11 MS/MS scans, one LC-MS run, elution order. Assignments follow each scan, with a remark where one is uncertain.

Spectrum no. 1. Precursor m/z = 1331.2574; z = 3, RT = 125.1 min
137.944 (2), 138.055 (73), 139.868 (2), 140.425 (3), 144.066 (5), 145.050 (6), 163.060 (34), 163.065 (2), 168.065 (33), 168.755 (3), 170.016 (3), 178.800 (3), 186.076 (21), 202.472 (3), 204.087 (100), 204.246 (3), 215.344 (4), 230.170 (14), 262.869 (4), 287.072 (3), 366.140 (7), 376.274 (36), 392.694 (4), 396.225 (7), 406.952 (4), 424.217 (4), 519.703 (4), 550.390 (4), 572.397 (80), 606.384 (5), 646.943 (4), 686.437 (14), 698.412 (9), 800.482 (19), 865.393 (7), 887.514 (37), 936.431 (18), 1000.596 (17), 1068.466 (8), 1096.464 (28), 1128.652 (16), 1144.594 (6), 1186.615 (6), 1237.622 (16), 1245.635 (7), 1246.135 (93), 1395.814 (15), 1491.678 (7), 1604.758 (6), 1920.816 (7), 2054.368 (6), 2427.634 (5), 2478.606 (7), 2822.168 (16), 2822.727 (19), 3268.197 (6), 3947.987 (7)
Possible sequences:
- [+229.1629]-N[+1702.5813]C[+57.0215]SAAC[+57.0215]PGLQLSNNPVK[+229.1629] with an M+1 precursor (90%)
Formula: C154[13C]8H270N28[15N]2O80S2 | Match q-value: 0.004 | Source protein: Integrin beta-2 (ITGB2, P05107)
Matched peaks: 204.09 [oxonium HexNAc] | 1246.14 [Y1^2] | 572.40 [y3] | 138.06 [oxonium HexNAc fragment] | 887.51 [y6] | 376.27 [y1] | 168.07 [oxonium HexNAc-2H2O] | 186.08 [oxonium HexNAc-H2O] | 800.48 [y5] | 1000.60 [y7] | 1128.65 [y8] | 1395.81 [y11] | 686.44 [y4] | 230.17 [intact tag] | 698.41 [y11^2] | 396.23 [int. PGLQ] | 366.14 [oxonium HexHexNAc] | 1144.59 [Y0^2] | 144.07 [oxonium HexNAc fragment]

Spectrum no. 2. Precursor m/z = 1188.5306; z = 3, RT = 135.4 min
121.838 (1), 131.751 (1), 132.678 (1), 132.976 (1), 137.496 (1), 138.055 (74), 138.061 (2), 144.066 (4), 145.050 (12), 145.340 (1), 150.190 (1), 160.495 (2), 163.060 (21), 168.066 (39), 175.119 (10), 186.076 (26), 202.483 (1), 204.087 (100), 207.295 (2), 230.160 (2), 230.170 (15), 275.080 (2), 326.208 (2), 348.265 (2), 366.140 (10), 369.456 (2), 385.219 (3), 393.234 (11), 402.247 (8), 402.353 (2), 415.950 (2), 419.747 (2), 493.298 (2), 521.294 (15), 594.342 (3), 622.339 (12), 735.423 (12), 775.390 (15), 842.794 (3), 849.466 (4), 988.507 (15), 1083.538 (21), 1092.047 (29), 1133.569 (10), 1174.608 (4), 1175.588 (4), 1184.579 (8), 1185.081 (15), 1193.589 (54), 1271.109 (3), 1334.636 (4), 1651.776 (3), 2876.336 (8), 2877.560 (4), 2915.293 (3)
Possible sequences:
- [+229.1629]-YQTLN[+1378.4757]C[+57.0215]SVNVNC[+57.0215]VNIR with an M+2 precursor (90%)
Formula: C140[13C]4H238N29[15N]O69S2 | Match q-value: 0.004 | Source protein: Integrin alpha-6 (ITGA6, P23229)
Matched peaks: 204.09 [oxonium HexNAc] | 138.06 [oxonium HexNAc fragment] | 1193.59 [Y1^2] | 168.07 [oxonium HexNAc-2H2O] | 1092.05 [Y0^2] | 186.08 [oxonium HexNAc-H2O] | 775.39 [y6] | 521.29 [b2] | 230.17 [intact tag] | 988.51 [y8] | 735.42 [b4] | 622.34 [b3] | 393.23 [b1] | 175.12 [y1] | 366.14 [oxonium HexHexNAc] | 402.25 [y3] | 849.47 [b5] | 144.07 [oxonium HexNAc fragment] | 1174.61 [y10] | 1334.64 [y11] | 594.34 [a3] | 385.22 [y3-NH3] | 493.30 [a2] | 275.08 [int. NC[+57.0215]]

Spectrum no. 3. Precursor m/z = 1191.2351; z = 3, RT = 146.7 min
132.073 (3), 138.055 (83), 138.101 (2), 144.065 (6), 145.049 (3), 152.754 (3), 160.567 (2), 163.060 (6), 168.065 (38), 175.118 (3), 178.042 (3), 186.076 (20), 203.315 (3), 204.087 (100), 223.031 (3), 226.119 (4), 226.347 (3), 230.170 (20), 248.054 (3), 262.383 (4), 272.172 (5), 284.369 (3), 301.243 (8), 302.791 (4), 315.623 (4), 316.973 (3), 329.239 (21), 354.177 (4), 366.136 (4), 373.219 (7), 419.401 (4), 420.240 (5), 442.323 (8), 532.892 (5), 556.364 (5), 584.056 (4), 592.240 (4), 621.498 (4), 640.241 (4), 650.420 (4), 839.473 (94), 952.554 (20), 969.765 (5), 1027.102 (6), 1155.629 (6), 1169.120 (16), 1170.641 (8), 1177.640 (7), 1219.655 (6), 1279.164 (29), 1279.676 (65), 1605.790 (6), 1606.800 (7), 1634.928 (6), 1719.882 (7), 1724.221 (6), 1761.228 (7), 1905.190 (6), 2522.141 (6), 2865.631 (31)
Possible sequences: none found

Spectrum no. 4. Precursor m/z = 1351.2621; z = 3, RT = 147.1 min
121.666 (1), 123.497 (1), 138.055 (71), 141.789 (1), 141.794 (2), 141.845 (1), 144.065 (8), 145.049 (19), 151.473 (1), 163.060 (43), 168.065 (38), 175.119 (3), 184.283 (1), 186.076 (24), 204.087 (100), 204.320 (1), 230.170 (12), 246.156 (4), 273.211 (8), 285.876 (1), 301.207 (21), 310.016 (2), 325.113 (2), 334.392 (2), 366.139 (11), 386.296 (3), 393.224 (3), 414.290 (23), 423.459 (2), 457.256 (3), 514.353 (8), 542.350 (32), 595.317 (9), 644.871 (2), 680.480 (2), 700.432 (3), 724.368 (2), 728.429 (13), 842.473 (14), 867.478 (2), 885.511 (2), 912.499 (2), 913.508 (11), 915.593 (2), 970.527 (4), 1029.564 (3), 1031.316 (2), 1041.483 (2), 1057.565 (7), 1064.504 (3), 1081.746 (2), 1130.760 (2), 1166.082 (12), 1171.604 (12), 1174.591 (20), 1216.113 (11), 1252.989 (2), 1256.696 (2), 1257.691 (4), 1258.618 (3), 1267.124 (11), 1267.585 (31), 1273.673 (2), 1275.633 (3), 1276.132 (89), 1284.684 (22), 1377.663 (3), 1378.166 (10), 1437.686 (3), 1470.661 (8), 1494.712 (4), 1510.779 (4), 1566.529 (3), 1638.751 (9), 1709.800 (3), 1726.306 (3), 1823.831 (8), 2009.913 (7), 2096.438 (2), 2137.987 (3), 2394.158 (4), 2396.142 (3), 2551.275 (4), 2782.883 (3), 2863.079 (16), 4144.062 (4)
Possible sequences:
- [+229.1629]-ALQWNAGSGGLPEN[+1702.5813]ETTFAR with an M+1 precursor (90%)
Formula: C164[13C]4H265N30[15N]O83 | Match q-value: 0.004 | Source protein: Arylsulfatase D (ARSD, P51689)
Matched peaks: 204.09 [oxonium HexNAc] | 1276.13 [Y1^2] | 138.06 [oxonium HexNAc fragment] | 168.07 [oxonium HexNAc-2H2O] | 542.35 [b3] | 186.08 [oxonium HexNAc-H2O] | 414.29 [b2] | 1284.68 [b11] | 301.21 [b1] | 1174.59 [Y0^2] | 842.47 [b5] | 728.43 [b4] | 230.17 [intact tag] | 1171.60 [b10] | 366.14 [oxonium HexHexNAc] | 913.51 [b6] | 1378.17 [Y2^2 isotope] | 595.32 [y5] | 273.21 [a1] | 144.07 [oxonium HexNAc fragment] | 514.35 [a3] | 1057.57 [b8] | 246.16 [y2] | 1257.69 [a11 isotope] | 2551.28 [Y1] | 1510.78 [b13] | 970.53 [b7] | 386.30 [a2] | 700.43 [a4] | 1377.66 [Y2^2] | 1064.50 [y9] | 1029.56 [a8] | 175.12 [y1] | 393.22 [y3] | 1256.70 [a11] | 885.51 [a6] | 724.37 [y6]

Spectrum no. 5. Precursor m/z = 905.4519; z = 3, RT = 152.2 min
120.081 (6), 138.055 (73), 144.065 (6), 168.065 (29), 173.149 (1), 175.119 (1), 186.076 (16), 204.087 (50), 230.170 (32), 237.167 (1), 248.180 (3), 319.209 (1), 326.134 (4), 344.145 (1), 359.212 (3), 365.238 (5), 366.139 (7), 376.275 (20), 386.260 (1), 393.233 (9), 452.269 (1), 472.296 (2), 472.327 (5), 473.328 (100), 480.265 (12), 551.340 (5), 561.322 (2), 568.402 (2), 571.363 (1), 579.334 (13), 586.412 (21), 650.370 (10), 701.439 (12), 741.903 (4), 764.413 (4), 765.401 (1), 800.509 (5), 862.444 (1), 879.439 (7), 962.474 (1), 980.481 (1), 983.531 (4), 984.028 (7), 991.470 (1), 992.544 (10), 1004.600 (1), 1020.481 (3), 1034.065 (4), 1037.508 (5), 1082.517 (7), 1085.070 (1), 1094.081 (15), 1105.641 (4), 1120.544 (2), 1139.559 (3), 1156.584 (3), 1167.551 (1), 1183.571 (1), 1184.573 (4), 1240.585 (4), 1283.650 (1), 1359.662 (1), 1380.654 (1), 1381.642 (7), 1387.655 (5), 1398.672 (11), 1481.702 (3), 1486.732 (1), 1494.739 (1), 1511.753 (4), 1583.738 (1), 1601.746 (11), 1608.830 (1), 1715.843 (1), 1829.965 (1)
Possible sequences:
- [+229.1629]-YSVAN[+730.2644]DTGFVDIPK[+229.1629] (90%)
Formula: C113[13C]8H190N20[15N]2O47 | Precursor error: -0.9 ppm | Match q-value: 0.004 | Source protein: Procathepsin L (CTSL, P07711)
Matched peaks: 473.33 [y2] | 138.06 [oxonium HexNAc fragment] | 204.09 [oxonium HexNAc] | 230.17 [intact tag] | 168.07 [oxonium HexNAc-2H2O] | 586.41 [y3] | 376.28 [y1] | 186.08 [oxonium HexNAc-H2O] | 1094.08 [Y1^2] | 579.33 [b3] | 480.27 [b2] | 701.44 [y4] | 1398.67 [b11] | 992.54 [Y0^2] | 650.37 [b4] | 393.23 [b1] | 879.44 [b6] | 1381.64 [b11-NH3] | 366.14 [oxonium HexHexNAc] | 120.08 [Imm-F] | 144.07 [oxonium HexNAc fragment] | 800.51 [y5] | 551.34 [a3] | 365.24 [a1] | 1037.51 [b8] | 1105.64 [y8] | 764.41 [b5] | 1184.57 [b9] | 1511.75 [b12] | 1020.48 [b8-NH3] | 1156.58 [a9] | 561.32 [b3-H2O] | 568.40 [y3-H2O] | 1283.65 [b10] | 452.27 [a2] | 1004.60 [y7] | 980.48 [b7] | 1167.55 [b9-NH3] | 1494.74 [b12-NH3] | 1380.65 [b11-H2O] | 962.47 [b7-H2O] | 237.17 [y2^2]

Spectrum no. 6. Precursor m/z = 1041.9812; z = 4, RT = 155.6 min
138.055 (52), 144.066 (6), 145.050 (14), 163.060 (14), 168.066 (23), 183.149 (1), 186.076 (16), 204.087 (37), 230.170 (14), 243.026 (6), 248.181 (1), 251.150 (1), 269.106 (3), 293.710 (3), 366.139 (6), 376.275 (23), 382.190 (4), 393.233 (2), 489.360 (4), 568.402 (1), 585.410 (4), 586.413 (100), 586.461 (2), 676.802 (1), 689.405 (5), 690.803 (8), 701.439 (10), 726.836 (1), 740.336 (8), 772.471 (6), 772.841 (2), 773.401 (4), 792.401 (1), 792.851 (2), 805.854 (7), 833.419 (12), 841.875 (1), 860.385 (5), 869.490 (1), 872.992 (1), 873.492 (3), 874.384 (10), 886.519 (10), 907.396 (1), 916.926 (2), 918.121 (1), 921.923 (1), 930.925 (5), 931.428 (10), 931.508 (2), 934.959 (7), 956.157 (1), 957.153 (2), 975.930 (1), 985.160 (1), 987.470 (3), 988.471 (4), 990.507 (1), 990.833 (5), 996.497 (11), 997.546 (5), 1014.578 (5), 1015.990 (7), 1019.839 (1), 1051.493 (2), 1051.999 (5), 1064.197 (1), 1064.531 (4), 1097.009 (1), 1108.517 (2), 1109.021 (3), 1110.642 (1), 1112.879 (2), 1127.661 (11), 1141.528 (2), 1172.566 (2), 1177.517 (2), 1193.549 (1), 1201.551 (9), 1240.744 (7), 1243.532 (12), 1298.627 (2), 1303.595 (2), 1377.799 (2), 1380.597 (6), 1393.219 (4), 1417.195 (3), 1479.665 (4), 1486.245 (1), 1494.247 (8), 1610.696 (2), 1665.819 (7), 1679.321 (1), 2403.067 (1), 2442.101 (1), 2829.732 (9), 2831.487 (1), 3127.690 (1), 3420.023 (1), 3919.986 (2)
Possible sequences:
- [+229.1629]-YGN[+1378.4757]MTEDHVMHLLQNADPLK[+229.1629] with an M+2 precursor (90%)
Formula: C168[13C]8H282N32[15N]2O76S2 | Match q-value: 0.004 | Source protein: HLA class II histocompatibility antigen gamma chain (CD74, P04233)
Matched peaks: 586.41 [y3] | 138.06 [oxonium HexNAc fragment] | 204.09 [oxonium HexNAc] | 376.28 [y1] | 168.07 [oxonium HexNAc-2H2O] | 186.08 [oxonium HexNAc-H2O] | 230.17 [intact tag] | 1127.66 [y8] | 996.50 [Y1^3] | 886.52 [y6] | 701.44 [y4] | 1494.25 [Y1^2] | 1240.74 [y9] | 772.47 [y5] | 144.07 [oxonium HexNAc fragment] | 366.14 [oxonium HexHexNAc] | 1014.58 [y7] | 997.55 [y7-NH3] | 689.41 [y10^2] | 489.36 [y2] | 382.19 [int. MHL] | 1064.53 [Y2^3 isotope] | 873.49 [y13^2 isotope] | 293.71 [y3^2] | 269.11 [int. MH] | 772.84 [b11^2] | 1377.80 [y10] | 393.23 [b1] | 1177.52 [b8] | 872.99 [y13^2] | 568.40 [y3-H2O] | 1110.64 [y8-NH3] | 1064.20 [Y2^3] | 869.49 [y6-NH3] | 251.15 [int. HL]

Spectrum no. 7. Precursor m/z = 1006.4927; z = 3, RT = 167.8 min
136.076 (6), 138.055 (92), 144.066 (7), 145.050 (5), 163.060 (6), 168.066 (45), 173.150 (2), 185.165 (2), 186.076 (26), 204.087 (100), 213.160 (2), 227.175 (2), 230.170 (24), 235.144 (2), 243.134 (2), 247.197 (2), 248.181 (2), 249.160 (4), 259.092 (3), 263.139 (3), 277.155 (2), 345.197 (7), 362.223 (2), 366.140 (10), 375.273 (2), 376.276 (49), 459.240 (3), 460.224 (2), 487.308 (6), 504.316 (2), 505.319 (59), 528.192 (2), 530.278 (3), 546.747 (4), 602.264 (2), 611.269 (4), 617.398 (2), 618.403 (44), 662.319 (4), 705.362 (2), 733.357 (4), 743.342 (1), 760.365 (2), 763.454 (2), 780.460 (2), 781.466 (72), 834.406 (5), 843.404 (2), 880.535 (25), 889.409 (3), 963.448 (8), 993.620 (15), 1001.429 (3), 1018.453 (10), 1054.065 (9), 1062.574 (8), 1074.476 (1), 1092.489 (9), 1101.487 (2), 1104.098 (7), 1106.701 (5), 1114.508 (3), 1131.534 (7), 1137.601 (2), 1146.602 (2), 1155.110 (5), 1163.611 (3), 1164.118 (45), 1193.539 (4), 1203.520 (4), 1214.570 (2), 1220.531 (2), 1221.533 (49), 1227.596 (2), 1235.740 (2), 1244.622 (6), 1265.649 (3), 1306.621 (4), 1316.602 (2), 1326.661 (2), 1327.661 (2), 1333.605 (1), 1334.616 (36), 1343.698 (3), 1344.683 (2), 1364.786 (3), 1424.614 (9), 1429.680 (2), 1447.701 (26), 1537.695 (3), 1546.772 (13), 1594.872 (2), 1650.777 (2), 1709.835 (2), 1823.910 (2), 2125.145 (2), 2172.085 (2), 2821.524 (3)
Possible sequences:
- [+229.1629]-DN[+892.3172]ATEEEILVYLEK[+229.1629] with an M+1 precursor (90%)
Formula: C123[13C]8H212N20[15N]2O57 | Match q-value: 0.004 | Source protein: Prosaposin (PSAP, P07602)
Matched peaks: 204.09 [oxonium HexNAc] | 138.06 [oxonium HexNAc fragment] | 781.47 [y4] | 505.32 [y2] | 376.28 [y1] | 168.07 [oxonium HexNAc-2H2O] | 1164.12 [Y1^2] | 618.40 [y3] | 186.08 [oxonium HexNAc-H2O] | 880.54 [y5] | 230.17 [intact tag] | 993.62 [y6] | 366.14 [oxonium HexHexNAc] | 1018.45 [b7] | 1062.57 [Y0^2] | 345.20 [b1] | 1131.53 [b8] | 144.07 [oxonium HexNAc fragment] | 487.31 [y2-H2O] | 136.08 [Imm-Y] | 1244.62 [b9] | 1106.70 [y7] | 249.16 [int. YL-CO] | 1265.65 [Y2^2] | 1001.43 [b7-NH3] | 530.28 [b3] | 1114.51 [b8-NH3] | 459.24 [b2] | 263.14 [int. VY] | 1343.70 [b10] | 1364.79 [y9] | 259.09 [int. EE] | 889.41 [b6] | 1235.74 [y8] | 1594.87 [y11] | 213.16 [int. LV] | 235.14 [int. VY-CO] | 1327.66 [b10-NH3 isotope] | 528.19 [oxonium Hex2HexNAc] | 760.37 [b5] | 763.45 [y4-H2O] | 1227.60 [b9-NH3] | 243.13 [int. EI] | 227.18 [int. IL] | 185.17 [int. LV-CO] | 277.16 [int. YL] | 1326.66 [b10-NH3] | 743.34 [b5-NH3]

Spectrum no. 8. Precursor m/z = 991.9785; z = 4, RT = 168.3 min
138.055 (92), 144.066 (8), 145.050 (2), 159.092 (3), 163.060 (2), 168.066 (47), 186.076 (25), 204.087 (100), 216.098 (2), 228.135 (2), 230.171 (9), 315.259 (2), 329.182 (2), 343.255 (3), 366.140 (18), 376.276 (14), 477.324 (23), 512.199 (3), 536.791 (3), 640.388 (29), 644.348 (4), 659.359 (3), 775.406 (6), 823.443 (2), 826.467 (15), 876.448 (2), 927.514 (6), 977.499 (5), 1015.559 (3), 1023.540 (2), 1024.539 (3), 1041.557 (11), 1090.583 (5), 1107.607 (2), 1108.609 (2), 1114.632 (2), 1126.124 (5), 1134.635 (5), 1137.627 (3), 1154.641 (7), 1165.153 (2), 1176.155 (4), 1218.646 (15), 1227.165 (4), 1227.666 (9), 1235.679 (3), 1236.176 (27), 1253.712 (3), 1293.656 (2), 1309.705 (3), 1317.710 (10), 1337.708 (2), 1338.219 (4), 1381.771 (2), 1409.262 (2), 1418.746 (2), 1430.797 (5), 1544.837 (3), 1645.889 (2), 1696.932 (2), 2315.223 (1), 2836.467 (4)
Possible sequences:
- [+229.1629]-LNDTTLQVLNTWYTK[+229.1629] plus an N-glycan near 1696 Da; its composition is open, taking the precursor as the M+1 isotope peak (90%)
Matched peaks: 204.09 [oxonium HexNAc] | 138.06 [oxonium HexNAc fragment] | 168.07 [oxonium HexNAc-2H2O] | 640.39 [y3] | 1236.18 [Y1^2] | 186.08 [oxonium HexNAc-H2O] | 477.32 [y2] | 366.14 [oxonium HexHexNAc] | 826.47 [y4] | 376.28 [y1] | 1041.56 [y6] | 230.17 [intact tag] | 144.07 [oxonium HexNAc fragment] | 1154.64 [y7] | 927.51 [y5] | 1134.64 [Y0^2] | 1338.22 [Y2^2 isotope] | 2836.47 [Y3] | 1253.71 [y8] | 343.26 [b1] | 159.09 [Imm-W] | 1024.54 [y6-NH3] | 1015.56 [b7] | 512.20 [oxonium HexHexNAcFuc] | 216.10 [int. NT] | 1337.71 [Y2^2] | 1114.63 [b8] | 1023.54 [y6-H2O] | 1418.75 [Y3^2] | 329.18 [int. LNT] | 228.14 [int. QV] | 315.26 [a1] | 1381.77 [y9]

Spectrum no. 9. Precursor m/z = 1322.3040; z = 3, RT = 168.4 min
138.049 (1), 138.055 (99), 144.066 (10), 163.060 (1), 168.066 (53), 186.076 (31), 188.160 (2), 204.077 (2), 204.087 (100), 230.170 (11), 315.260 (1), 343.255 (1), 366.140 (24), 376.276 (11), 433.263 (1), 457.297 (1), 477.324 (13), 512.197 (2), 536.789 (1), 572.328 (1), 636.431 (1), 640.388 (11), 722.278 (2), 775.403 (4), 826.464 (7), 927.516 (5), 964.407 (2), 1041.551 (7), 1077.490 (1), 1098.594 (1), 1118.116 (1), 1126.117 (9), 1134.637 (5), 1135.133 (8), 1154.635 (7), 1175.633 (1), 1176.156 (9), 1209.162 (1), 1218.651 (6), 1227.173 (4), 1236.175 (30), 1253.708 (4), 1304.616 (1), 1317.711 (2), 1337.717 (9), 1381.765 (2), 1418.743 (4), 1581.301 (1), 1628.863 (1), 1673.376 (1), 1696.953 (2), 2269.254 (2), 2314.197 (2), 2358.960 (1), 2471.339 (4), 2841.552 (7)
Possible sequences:
- [+229.1629]-LNDTTLQVLNTWYTK[+229.1629], glycosylated (about 1696 Da of glycan, composition uncertain), taking the precursor as the M+1 isotope peak (90%)
Matched peaks: 204.09 [oxonium HexNAc] | 138.06 [oxonium HexNAc fragment] | 168.07 [oxonium HexNAc-2H2O] | 186.08 [oxonium HexNAc-H2O] | 1236.18 [Y1^2] | 366.14 [oxonium HexHexNAc] | 477.32 [y2] | 230.17 [intact tag] | 640.39 [y3] | 376.28 [y1] | 144.07 [oxonium HexNAc fragment] | 1337.72 [Y2^2] | 1135.13 [Y0^2 isotope] | 1041.55 [y6] | 826.46 [y4] | 1154.64 [y7] | 1134.64 [Y0^2] | 927.52 [y5] | 2471.34 [Y1] | 1418.74 [Y3^2] | 1253.71 [y8] | 1696.95 [y12] | 1381.77 [y9] | 512.20 [oxonium HexHexNAcFuc] | 343.26 [b1] | 457.30 [b2] | 572.33 [b3] | 315.26 [a1]

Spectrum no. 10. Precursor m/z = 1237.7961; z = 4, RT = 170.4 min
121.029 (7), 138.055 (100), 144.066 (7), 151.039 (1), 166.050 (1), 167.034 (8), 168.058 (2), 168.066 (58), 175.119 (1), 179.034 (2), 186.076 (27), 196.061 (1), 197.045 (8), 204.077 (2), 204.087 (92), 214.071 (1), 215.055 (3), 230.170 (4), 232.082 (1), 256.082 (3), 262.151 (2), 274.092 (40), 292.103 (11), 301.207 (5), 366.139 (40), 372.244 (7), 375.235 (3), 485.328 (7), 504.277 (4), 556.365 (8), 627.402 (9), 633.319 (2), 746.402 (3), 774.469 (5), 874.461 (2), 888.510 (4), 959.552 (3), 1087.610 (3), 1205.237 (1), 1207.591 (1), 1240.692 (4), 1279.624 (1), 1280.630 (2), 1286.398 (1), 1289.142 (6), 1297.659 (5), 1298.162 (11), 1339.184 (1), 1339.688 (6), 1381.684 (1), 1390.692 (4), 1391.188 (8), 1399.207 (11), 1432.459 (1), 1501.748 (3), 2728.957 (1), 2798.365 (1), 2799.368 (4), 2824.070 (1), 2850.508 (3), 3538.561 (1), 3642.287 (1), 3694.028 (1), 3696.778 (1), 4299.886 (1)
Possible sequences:
- [+229.1629]-AALAAFNAQNNGSNFQLEEISR plus an N-glycan near 2353 Da; its composition is open, taking the precursor as the M+1 isotope peak (90%)
Matched peaks: 138.06 [oxonium HexNAc fragment] | 204.09 [oxonium HexNAc] | 168.07 [oxonium HexNAc-2H2O] | 366.14 [oxonium HexHexNAc] | 186.08 [oxonium HexNAc-H2O] | 1298.16 [Y0^2 isotope] | 1399.21 [Y1^2] | 627.40 [b5] | 556.37 [b4] | 485.33 [b3] | 372.24 [b2] | 144.07 [oxonium HexNAc fragment] | 774.47 [b6] | 1297.66 [Y0^2] | 301.21 [b1] | 888.51 [b7] | 504.28 [y4] | 230.17 [intact tag] | 959.55 [b8] | 746.40 [y6] | 1087.61 [b9] | 375.24 [y3] | 262.15 [y2] | 1280.63 [y11 isotope] | 874.46 [y7] | 633.32 [y5] | 1279.62 [y11] | 175.12 [y1]

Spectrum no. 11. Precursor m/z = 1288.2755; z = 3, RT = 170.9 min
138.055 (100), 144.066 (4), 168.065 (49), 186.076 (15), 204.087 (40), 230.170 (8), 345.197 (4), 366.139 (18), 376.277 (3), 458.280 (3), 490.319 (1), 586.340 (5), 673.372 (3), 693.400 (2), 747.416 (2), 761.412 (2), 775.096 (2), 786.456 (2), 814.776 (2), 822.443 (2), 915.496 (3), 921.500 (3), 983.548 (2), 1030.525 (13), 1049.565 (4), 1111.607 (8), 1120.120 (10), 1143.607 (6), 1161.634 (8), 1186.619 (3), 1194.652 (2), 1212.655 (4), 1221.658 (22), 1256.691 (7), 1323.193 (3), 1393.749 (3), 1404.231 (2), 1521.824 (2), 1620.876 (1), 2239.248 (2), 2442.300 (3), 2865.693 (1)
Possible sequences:
- [+229.1629]-DLQSLEDILHQVEN[+1622.5816]K[+229.1629] with an M+1 precursor (90%)
Formula: C154[13C]8H267N27[15N]2O77 | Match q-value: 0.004 | Source protein: Fibrinogen gamma chain (FGG, P02679)
Matched peaks: 138.06 [oxonium HexNAc fragment] | 168.07 [oxonium HexNAc-2H2O] | 204.09 [oxonium HexNAc] | 1221.66 [Y1^2] | 366.14 [oxonium HexHexNAc] | 186.08 [oxonium HexNAc-H2O] | 1030.53 [b7] | 1120.12 [Y0^2] | 230.17 [intact tag] | 1256.69 [b9] | 1143.61 [b8] | 586.34 [b3] | 345.20 [b1] | 144.07 [oxonium HexNAc fragment] | 915.50 [b6] | 1393.75 [b10] | 673.37 [b4] | 1323.19 [Y2^2] | 376.28 [y1] | 2442.30 [Y1] | 458.28 [b2] | 786.46 [b5] | 983.55 [y6] | 1521.82 [b11] | 814.78 [Y1^3] | 1404.23 [Y3^2] | 2239.25 [Y0] | 761.41 [b11^2] | 490.32 [y2] | 1620.88 [b12]

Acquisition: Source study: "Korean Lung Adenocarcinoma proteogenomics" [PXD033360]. The sample was obtained from Homo sapiens. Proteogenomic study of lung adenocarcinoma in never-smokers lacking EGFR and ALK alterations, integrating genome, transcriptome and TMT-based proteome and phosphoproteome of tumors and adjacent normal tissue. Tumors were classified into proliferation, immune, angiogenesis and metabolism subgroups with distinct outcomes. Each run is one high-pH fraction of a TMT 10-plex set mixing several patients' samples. Protease used: trypsin. Measured on Q Exactive (HCD).